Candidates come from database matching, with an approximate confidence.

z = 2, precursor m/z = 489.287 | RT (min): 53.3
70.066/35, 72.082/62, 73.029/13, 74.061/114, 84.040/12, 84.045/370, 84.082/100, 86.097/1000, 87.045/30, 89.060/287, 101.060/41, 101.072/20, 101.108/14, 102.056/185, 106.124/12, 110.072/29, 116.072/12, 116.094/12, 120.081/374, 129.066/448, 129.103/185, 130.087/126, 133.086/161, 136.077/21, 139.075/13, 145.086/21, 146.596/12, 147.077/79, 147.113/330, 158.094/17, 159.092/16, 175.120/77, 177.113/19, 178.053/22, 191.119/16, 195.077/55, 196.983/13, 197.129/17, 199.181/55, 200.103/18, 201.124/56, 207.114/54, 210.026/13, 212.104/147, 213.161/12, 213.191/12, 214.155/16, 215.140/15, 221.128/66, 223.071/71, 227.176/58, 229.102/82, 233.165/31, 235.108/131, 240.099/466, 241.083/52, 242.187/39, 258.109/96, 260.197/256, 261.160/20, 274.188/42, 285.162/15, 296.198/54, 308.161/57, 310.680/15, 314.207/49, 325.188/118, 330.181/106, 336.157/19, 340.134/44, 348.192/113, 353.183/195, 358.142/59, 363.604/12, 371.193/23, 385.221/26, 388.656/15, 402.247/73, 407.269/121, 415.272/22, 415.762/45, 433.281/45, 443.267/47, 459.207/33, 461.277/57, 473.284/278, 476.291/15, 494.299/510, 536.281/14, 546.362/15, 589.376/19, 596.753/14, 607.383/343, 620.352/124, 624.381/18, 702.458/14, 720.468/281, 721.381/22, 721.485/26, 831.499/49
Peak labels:
y1 +K: 147.113
y2 +L: 260.197
y3 +F: 407.269
y4 +S: 494.299
y5 +L: 607.383
y6 +L: 720.468
b2 +EQ: 258.109
b3 +L: 371.193
y1-H2O: 129.103
y1-NH3: 130.087
y2-H2O: 242.187
y4-H2O: 476.291
y5-H2O: 589.376
y6-H2O: 702.458
y7-NH3: 831.499
y7-H2O++: 415.762
b2-H2O: 240.099
b2-NH3: 241.083
b3-H2O: 353.183
a1: 102.056
internal LL-CO: 199.181
internal LS: 201.124
internal SF-CO: 207.114
internal LL: 227.176
internal FL-CO: 233.165
internal SF: 235.108
internal FL: 261.160
internal LLS-H2O: 296.198
internal LLS: 314.207
internal LSF-H2O: 330.181
internal LSF: 348.192
internal LLSF: 461.277
E-H2O immonium: 84.045
K-NH3 immonium: 84.082
L/I immonium: 86.097
Q immonium: 101.072
K immonium: 101.108
F immonium: 120.081
Best candidate: EQLLSFLK
P(correct): 0.99
Modified residues: none
Theoretical neutral mass: 976.5593 Da
Share of listed intensity explained: 65%
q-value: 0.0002

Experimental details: Organism(s): Fusarium graminearum. Conditions of this sample: extract: stress granule-enriched fraction. The protease here was trypsin. MS instrument: Q Exactive.